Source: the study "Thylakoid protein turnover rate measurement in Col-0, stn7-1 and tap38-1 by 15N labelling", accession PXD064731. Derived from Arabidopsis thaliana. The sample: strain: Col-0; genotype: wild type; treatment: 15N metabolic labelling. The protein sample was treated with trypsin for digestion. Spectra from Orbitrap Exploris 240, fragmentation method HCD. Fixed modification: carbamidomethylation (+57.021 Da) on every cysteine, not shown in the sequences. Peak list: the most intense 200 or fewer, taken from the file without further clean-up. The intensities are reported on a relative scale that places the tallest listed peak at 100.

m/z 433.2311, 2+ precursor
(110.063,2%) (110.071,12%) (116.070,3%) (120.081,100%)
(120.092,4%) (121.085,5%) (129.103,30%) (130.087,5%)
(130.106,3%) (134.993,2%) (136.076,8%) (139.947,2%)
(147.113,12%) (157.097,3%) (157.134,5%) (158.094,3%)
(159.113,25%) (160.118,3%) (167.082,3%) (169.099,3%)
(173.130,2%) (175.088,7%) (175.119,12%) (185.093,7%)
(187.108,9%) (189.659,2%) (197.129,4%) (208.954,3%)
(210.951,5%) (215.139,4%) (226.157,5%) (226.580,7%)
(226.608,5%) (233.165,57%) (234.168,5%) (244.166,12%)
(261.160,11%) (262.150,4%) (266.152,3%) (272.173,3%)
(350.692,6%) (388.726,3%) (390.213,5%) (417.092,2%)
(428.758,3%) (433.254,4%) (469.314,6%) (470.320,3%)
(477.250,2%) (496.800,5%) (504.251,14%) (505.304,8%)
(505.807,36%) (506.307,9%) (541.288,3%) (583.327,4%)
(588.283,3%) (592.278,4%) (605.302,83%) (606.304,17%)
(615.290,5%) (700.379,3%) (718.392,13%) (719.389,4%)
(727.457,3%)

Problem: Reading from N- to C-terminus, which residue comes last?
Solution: That is arginine (R).

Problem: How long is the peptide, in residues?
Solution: Number of residues: 7.

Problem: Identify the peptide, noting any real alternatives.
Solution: FLTNQSR - 99%

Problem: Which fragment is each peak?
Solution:
mz,ion
120.081,imm F
605.302,y5
233.165,a2
606.304,y5 M+1
504.251,y4
718.392,y6
175.119,y1
261.160,b2
350.692,y6-18^2
390.213,y3
121.085,imm F M+1
234.168,a2 M+1
262.150,y2
197.129,int. LT-18
719.389,y6 M+1
215.139,int. LT
588.283,y5-17
158.094,y1-17
700.379,y6-18

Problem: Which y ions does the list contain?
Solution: y1, y2, y3, y4, y5 and y6.